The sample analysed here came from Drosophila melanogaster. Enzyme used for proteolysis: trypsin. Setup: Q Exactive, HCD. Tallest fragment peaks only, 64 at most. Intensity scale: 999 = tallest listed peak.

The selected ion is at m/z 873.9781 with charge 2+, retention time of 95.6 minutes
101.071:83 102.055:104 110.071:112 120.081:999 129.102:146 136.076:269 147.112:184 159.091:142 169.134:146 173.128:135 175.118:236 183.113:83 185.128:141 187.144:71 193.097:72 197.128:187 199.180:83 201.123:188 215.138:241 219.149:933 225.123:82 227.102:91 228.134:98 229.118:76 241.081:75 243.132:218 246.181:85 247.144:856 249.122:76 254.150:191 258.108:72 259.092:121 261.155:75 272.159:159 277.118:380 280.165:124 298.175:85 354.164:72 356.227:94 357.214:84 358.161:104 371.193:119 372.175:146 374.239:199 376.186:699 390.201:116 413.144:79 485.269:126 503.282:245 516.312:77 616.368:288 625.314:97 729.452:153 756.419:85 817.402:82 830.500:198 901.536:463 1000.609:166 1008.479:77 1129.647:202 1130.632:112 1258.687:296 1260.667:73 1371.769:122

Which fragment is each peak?
147.112 y1 +K | 246.181 y2 +V | 374.239 y3 +Q | 503.282 y4 +E | 616.368 y5 +L | 729.452 y6 +L | 830.500 y7 +T | 901.536 y8 +A | 1000.609 y9 +V | 1129.647 y10 +E | 1258.687 y11 +E | 1371.769 y12 +I | 247.144 b2 +VF | 376.186 b3 +E | 129.102 y1-H2O | 356.227 y3-H2O | 357.214 y3-NH3 | 485.269 y4-H2O | 219.149 a2 | 187.144 internal TL-CO | 197.128 internal TL-H2O | 201.123 internal EV-CO | 215.138 internal TL | 225.123 internal EI-H2O | 228.134 internal QV | 229.118 internal EV | 241.081 internal EE-H2O | 243.132 internal EI | 249.122 internal FE-CO | 254.150 internal VAT-H2O | 258.108 internal EQ | 259.092 internal EE | 272.159 internal VAT | 277.118 internal FE | 354.164 internal EIE-H2O | 358.161 internal EEV | 371.193 internal LEQ | 372.175 internal EIE | 390.201 internal FEI | 101.071 imm(Q) | 102.055 imm(E) | 120.081 imm(F)

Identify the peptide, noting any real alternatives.
1. VFEIEEVATLLEQVK	almost certain

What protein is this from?
LD24482p (Dref, Q86NK7), residues 394 to 408.

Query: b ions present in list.
b2 and b3.

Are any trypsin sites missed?
None present.

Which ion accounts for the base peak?
Peak at m/z 120.081, assigned imm(F): the immonium ion of phenylalanine.